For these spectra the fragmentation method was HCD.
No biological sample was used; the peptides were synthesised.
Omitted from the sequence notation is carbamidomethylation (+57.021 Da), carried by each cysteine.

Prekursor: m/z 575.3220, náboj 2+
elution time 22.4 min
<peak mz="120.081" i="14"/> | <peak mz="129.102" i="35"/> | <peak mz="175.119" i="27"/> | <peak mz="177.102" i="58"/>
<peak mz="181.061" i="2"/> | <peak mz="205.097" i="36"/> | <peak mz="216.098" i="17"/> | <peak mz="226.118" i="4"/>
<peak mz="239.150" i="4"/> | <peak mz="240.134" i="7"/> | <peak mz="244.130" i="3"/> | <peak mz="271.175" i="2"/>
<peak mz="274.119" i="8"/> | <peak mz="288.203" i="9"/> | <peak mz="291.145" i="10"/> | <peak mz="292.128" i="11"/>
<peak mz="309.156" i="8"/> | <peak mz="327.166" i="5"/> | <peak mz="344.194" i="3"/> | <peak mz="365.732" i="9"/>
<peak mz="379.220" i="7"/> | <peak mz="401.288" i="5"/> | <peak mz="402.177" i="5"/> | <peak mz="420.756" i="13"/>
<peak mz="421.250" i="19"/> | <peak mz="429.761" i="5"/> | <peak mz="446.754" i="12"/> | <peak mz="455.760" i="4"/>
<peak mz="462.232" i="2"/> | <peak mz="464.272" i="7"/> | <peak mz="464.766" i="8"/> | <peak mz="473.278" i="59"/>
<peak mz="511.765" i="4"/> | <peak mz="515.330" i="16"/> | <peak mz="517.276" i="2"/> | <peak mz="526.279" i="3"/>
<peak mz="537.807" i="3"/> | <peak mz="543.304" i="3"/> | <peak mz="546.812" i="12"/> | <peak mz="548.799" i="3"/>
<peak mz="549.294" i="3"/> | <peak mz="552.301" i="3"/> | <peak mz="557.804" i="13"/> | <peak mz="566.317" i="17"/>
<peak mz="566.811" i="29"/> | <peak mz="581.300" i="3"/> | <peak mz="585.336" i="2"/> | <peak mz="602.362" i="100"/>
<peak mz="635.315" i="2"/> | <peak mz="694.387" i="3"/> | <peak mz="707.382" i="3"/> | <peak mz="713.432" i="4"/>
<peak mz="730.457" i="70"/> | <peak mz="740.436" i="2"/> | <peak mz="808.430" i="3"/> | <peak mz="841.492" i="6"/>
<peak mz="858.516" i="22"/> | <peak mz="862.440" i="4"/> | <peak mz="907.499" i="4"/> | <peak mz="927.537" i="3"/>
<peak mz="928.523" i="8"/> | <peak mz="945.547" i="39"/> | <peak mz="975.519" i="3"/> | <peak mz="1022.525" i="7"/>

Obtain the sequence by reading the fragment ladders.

Taking the precursor at m/z 575.3220 with its charge of 2+, we get a neutral mass of 1148.629 Da.

y series, reading in from the C-terminus, initial value water plus a proton (19.018):
y1 175.119: +156.101 = R
y2 288.203: +113.084 = L/I
y3 401.288: +113.085 = L/I
y4 515.330: +114.042 = N
y5 602.362: +87.032 = S
y6 730.457: +128.095 = K
y7 858.516: +128.059 = Q
y8 945.547: +87.031 = S
End of the y ladder to MH+: 204.09 = a gap that could be F + G

b series read N-terminus first; origin at a proton (1.007):
b2 205.097: +204.090 = a gap that could be F + G
b3 292.128: +87.031 = S
b(n) 635.315: +343.187 = a gap, not read here
b(n) 862.440: +227.125 = a gap that could be A + R, or L/I + N, or Q + V
b(n) 975.519: +113.079 = L/I
Subtracting water and the last b ion from MH+: 156.11 = R

That gives (204.090 Da)SQKSNLLR; these steps do not settle the rest. Leu and Ile weigh the same, so both are written L.

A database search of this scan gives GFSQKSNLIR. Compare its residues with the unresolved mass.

GF weighs 204.090, for the gap of 204.090.
The peptide's calculated mass is 1148.630 Da.

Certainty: almost certain
Ion assignments:
175.12	y1
288.20	y2
401.29	y3
515.33	y4
602.36	y5
730.46	y6
365.73	y6²⁺
858.52	y7
429.76	y7²⁺
945.55	y8
473.28	y8²⁺
546.81	y9²⁺
205.10	b2
292.13	b3
635.32	b6
862.44	b8
975.52	b9
271.18	y2-NH3
585.34	y5-NH3
713.43	y6-NH3
841.49	y7-NH3
420.76	y7-H2O²⁺
421.25	y7-NH3²⁺
927.54	y8-H2O
928.52	y8-NH3
464.27	y8-H2O²⁺
464.77	y8-NH3²⁺
537.81	y9-H2O²⁺
274.12	b3-H2O
402.18	b4-H2O
309.16	b6-H2O²⁺
177.10	a2
566.32	parent-H2O²⁺
566.81	parent-NH3²⁺
216.10	internal SQ
344.19	internal SQK
120.08	Imm-F